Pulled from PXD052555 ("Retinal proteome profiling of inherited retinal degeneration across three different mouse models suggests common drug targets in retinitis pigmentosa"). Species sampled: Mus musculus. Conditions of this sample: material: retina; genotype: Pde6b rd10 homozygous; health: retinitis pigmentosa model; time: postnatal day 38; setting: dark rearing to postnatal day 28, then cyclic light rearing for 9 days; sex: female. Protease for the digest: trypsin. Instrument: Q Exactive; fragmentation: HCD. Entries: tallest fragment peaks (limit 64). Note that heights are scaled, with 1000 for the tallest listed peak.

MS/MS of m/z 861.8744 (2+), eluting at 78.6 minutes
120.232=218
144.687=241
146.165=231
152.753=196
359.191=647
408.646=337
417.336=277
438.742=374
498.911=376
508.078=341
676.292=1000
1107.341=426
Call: ELEPEM[+15.9949]EFDVEPDK
ID confidence: 60%
Fragment matches: 359.191 = y(3) | 676.292 = y(11)^2